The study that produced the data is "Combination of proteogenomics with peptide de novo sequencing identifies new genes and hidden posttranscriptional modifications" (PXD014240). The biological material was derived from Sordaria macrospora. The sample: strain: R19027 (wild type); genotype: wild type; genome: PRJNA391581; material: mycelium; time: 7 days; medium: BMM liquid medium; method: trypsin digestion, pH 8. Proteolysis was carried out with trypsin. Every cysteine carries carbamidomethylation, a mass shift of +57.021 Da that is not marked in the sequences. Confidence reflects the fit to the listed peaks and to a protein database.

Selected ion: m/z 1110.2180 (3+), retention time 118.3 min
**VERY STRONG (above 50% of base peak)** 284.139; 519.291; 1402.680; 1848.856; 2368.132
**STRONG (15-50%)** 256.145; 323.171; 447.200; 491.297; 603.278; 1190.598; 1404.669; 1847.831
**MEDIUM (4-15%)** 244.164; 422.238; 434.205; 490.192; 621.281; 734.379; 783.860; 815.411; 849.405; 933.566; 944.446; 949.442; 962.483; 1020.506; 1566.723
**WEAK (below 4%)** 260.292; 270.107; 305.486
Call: ITYDGAIVEPPQPVPWYPDGLAWWMTTPK
Match probability: 90%
Modified residues: none | Precursor mass error: +0.2 ppm | Bonds covered: 9 of 28 | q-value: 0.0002 | Source protein: SAM-dependent MTase RsmB/NOP-type domain-containing protein (SMACR_01688, A0A8S9A375) | Order not shown by the fragments: I1-A6, V8-E9, P10-V14, P15-Y17, P18-D19, G20-L21, W23-T27, P28-K29
Ions assigned: y2+ at 244.164, int(PDG) at 270.107, int(PPQ) at 323.171, int(PQPV) at 422.238, int(PWY) at 447.200, int(PPQPV) at 519.291, b6-H2O+ at 603.278, b6+ at 621.281, b7+ at 734.379, y7+ at 949.442, b9+ at 962.483, y8+ at 1020.506, y10+ at 1190.598, y12+ at 1402.680, y15+ at 1848.856